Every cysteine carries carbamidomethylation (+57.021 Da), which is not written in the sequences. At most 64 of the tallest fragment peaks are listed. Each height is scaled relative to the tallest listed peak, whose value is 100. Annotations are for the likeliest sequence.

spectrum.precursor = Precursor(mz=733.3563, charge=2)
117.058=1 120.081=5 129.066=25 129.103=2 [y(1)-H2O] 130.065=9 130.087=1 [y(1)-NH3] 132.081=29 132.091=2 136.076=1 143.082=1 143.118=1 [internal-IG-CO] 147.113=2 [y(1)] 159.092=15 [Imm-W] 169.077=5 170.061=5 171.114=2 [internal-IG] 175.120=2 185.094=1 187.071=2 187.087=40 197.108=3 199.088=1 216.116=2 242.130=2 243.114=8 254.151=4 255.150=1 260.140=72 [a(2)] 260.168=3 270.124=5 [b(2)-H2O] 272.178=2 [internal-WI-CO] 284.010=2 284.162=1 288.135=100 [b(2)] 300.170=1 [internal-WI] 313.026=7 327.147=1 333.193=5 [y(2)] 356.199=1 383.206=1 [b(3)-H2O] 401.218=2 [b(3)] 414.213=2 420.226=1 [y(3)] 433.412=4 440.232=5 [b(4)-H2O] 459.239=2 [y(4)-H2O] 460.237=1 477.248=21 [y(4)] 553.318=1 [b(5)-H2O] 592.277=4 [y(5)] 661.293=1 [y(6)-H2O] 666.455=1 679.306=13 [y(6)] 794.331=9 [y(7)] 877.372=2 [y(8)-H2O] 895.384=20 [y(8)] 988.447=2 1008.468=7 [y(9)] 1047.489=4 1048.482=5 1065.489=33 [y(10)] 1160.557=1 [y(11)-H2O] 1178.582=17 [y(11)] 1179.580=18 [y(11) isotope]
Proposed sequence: TWIGLTDSDGSWK
ID confidence: very high
Mods: none
Molecular formula: C66H96N16O22
Calculated mass: 1464.6885 Da
Precursor error: +6.5 ppm
Backbone bonds with an ion: 11 of 12
Taxon: Homo sapiens
Order taken from the database: T1-W2

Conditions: The sample was taken from Homo sapiens. The experiment used HCD for fragmentation.